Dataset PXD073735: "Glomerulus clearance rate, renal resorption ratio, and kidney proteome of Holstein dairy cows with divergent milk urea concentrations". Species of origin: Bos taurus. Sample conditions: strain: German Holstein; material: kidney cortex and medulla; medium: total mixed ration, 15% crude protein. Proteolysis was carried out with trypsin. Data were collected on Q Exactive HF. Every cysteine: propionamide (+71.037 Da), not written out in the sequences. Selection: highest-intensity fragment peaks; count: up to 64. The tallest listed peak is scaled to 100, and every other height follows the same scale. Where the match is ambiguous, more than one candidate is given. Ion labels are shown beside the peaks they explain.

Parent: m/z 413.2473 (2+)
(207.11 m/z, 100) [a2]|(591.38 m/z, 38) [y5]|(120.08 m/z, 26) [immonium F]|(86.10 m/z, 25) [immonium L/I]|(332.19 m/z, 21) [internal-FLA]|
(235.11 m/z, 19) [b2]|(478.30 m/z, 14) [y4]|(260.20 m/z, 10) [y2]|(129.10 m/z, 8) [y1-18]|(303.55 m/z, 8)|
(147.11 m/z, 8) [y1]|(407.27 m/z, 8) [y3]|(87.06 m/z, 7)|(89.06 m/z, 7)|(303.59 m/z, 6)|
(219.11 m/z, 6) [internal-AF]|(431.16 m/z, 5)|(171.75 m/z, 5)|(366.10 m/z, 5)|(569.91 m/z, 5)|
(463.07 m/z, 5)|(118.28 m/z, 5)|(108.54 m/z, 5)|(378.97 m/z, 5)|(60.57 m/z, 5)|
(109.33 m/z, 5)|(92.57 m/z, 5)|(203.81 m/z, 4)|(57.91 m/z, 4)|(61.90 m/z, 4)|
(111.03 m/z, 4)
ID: SFLAFIK 0.98
Modifications: none | Chemical formula: C42H64N8O9 | Theoretical neutral mass: 824.4796 Da | Share of listed intensity explained: 74% | Bonds covered: 5 of 6 | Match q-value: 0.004 | Residues whose order the peaks leave open: S1-F2